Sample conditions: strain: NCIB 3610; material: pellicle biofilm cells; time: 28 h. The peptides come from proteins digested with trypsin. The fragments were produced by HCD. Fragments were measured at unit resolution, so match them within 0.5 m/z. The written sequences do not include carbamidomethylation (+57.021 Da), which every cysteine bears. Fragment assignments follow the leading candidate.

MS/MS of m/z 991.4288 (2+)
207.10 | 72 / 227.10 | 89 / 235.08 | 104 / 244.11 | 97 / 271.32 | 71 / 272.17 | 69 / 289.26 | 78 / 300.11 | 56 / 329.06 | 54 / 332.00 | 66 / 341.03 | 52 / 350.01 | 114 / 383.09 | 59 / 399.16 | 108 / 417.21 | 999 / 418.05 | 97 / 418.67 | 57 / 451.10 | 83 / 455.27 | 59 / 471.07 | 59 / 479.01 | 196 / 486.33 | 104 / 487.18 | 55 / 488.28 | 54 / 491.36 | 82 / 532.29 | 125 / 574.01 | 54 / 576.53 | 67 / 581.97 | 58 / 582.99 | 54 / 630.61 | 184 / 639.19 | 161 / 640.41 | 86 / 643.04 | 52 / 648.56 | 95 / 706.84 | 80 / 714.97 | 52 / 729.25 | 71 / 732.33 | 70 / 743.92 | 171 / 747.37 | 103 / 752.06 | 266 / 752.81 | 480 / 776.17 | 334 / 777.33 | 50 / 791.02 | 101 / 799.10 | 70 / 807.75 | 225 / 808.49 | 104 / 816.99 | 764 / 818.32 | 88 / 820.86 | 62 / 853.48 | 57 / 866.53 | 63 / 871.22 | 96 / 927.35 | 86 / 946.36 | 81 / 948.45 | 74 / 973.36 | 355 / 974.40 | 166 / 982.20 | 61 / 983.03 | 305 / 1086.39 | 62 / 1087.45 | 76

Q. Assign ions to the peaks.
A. 289.26: y2 | 417.21: y3 | 532.29: y4 | 776.17: y6 | 639.19: y10++ | 752.81: y12++ | 816.99: y13++ | 235.08: b2 | 350.01: b3 | 479.01: b4 | 399.16: y3-H2O | 332.00: b3-H2O | 207.10: a2 | 451.10: a4 | 418.05: y3 13C | 777.33: y6 13C

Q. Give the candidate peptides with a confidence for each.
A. YADEPENACRPFDQNR
Probability: 99%
Other candidates: n/a

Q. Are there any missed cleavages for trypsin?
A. There are none.

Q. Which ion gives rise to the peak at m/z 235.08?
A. The peak at m/z 235.08 belongs to b2, i.e. the first 2 residues (YA), charge 1+.

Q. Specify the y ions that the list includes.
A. y2, y3, y4, y6, y10, y12 and y13.